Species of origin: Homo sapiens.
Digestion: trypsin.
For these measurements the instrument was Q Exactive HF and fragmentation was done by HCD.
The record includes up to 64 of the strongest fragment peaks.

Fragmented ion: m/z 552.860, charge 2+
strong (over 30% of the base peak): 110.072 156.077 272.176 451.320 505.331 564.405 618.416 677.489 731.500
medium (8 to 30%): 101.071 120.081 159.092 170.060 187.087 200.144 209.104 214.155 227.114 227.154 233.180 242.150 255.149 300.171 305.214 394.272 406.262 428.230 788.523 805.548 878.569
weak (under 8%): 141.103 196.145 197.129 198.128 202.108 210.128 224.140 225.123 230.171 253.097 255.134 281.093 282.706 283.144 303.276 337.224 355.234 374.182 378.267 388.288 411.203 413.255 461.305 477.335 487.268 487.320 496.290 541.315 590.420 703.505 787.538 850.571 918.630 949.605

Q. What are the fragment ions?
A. y1 +K[TMTpro] at 451.320, y2 +L at 564.405, y3 +L at 677.489, y5 +AG at 805.548, y6 +L at 918.630, b2 +WL at 300.171, b4 +AG at 428.230, b5 +L at 541.315, y5-NH3 at 788.523, a2 at 272.176, int(LAG) at 242.150, int(LAGL) at 355.234, imm(W) at 159.092, tag ion at 305.214

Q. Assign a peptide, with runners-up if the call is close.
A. WLAGLLK[TMTpro] (secure)

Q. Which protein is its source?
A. Lengsin (LGSN, Q5TDP6), residues 344 to 350.

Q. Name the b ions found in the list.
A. b2, b4 and b5.